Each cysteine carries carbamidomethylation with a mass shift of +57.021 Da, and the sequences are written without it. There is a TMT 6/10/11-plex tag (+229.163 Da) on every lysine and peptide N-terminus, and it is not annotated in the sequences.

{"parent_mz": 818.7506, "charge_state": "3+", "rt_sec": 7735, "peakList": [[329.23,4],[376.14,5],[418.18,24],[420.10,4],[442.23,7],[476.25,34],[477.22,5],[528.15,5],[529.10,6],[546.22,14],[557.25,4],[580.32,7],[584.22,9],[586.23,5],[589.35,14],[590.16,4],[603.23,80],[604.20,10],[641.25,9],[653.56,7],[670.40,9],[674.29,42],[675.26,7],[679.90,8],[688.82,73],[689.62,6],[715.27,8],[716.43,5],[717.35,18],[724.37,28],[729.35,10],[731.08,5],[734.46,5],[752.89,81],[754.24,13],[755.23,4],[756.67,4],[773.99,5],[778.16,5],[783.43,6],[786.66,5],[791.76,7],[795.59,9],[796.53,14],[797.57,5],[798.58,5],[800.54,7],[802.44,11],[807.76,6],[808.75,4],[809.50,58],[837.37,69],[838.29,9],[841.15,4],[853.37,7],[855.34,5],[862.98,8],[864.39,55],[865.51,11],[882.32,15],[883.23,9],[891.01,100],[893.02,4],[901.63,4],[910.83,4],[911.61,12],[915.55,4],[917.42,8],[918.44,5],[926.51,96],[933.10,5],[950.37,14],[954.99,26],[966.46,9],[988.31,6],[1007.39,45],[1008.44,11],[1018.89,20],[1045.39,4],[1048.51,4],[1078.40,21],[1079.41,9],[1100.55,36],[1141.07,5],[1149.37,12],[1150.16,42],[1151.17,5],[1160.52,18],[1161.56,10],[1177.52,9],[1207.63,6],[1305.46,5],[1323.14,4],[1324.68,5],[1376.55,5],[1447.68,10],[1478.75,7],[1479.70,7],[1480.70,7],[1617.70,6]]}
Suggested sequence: VFLQM(ox)PSEQAAGLYAGQYVH
Estimated confidence: 95%
Modified residues: oxidation on M5 | Formula: C109[13C]4H169N26[15N]O32S | Precursor mass error: +1.9 ppm | Intensity explained: 76% | Bond coverage: 18 of 19 | Protein match: Collagen alpha-1(VIII) chain (COL8A1, P27658) | Location: 714-733 | Precursor neutral mass: 2453.230 Da | Termini: one end was not made by the enzyme | Residues the ladder does not order: P6-S7
Labelled peaks: 329.23 is b1, 418.18 is y3, 476.25 is b2, 477.22 is b2 iso1, 546.22 is y4, 586.23 is y5-NH3, 589.35 is b3, 590.16 is b3 iso1, 603.23 is y5, 604.20 is y5 iso1, 674.29 is y6, 675.26 is y6 iso1, 679.90 is b10-H2O 2+, 688.82 is b10 2+, 715.27 is b11-H2O 2+, 717.35 is b4, 724.37 is b11 2+, 752.89 is b12 2+, 809.50 is b13 2+, 837.37 is y7, 838.29 is y7 iso1, 864.39 is b5, 865.51 is b5 iso1, 891.01 is b14 2+, 917.42 is b15-H2O 2+, 926.51 is b15 2+, 950.37 is y8, 954.99 is b16 2+, 1007.39 is y9, 1008.44 is y9 iso1, 1018.89 is b17 2+, 1048.51 is b7, 1078.40 is y10, 1079.41 is y10 iso1, 1100.55 is b18 2+, 1141.07 is b19-H2O 2+, 1149.37 is y11, 1150.16 is b19 2+, 1160.52 is b8-NH3, 1161.56 is b8-NH3 iso1, 1177.52 is b8, 1376.55 is b10, 1447.68 is b11, 1617.70 is b13

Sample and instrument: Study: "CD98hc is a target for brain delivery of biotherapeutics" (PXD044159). This sample is of Homo sapiens origin. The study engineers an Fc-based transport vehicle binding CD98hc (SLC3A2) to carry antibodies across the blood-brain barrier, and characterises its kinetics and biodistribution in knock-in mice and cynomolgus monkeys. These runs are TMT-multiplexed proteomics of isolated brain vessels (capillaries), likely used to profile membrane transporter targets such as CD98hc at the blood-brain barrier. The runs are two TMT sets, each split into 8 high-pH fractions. The protein sample was treated with trypsin for digestion. Instrument: Orbitrap Fusion (fragmentation by CID). MS2 resolution: low (0.5 m/z tolerance).